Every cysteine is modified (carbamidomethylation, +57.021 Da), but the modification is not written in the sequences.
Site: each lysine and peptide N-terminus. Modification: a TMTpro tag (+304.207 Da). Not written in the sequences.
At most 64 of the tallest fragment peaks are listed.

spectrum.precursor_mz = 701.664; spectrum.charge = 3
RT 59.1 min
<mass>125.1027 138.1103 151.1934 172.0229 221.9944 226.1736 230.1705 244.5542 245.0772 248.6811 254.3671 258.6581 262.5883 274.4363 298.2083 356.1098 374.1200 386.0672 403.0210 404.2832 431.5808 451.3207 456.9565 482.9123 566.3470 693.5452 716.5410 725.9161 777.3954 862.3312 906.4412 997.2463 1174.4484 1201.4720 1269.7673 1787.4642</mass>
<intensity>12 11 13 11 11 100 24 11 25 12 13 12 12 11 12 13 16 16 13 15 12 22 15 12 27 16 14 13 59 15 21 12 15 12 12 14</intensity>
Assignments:
mz,ion
451.32,y1 +K
566.35,y2 +D
404.28,b1 +V
777.40,b4 +EED
906.44,b5 +E
356.11,int(EED-H2O)
374.12,int(EED)
Proposed peptide: VEEDEEEDEEDK
Probability: 0.90
Modifications: only the fixed ones
Molecular formula: C74[13C]14H137N15[15N]4O39
Theoretical neutral mass: 2101.9672 Da
Intensity explained: 27%
Cleavages seen: 5 of 11
Source protein: SNF-related serine/threonine-protein kinase (Snrk, Q63553)
Protein positions: 445-456
Species: Rattus norvegicus
Order not fixed by the main ion series: E2-D4, E6-E10

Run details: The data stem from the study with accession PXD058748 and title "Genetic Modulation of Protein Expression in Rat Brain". The sample is from Rattus norvegicus. Cleavage enzyme: trypsin. Instrument used: Orbitrap Fusion. Fragmentation used: HCD.